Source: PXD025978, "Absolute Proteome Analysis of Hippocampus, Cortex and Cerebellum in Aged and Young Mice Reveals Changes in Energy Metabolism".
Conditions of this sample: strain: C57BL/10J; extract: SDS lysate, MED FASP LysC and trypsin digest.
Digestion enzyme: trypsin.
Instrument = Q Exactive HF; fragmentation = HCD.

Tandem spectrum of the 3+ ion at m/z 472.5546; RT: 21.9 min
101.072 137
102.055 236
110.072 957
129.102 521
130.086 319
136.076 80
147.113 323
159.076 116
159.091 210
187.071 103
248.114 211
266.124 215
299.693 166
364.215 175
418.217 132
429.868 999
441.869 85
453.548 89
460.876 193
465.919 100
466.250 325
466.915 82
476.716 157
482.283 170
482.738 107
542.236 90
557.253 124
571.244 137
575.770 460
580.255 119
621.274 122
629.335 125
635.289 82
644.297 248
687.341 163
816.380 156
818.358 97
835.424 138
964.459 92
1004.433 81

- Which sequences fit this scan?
  GAHGEEGSARMWK
Posterior probability: 99%

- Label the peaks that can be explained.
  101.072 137 a2
102.055 236 immonium E
110.072 957 immonium H
129.102 521 y1-18
130.086 319 y1-17
136.076 80 ?
147.113 323 y1
159.076 116 SA internal
159.091 210 immonium W
187.071 103 GE internal
248.114 211 b3-18
266.124 215 b3
299.693 166 ?
364.215 175 ?
418.217 132 y7(2+)
429.868 999 y11(3+)
441.869 85 ?
453.548 89 y12(3+)
460.876 193 ?
465.919 100 ?
466.250 325 ?
466.915 82 ?
476.716 157 b10(2+)
482.283 170 ?
482.738 107 y8(2+)
542.236 90 b11(2+)
557.253 124 ?
571.244 137 ?
575.770 460 y10(2+)
580.255 119 ?
621.274 122 ?
629.335 125 ?
635.289 82 y11-18(2+)
644.297 248 y11(2+)
687.341 163 ?
816.380 156 ?
818.358 97 ?
835.424 138 y7
964.459 92 y8
1004.433 81 ?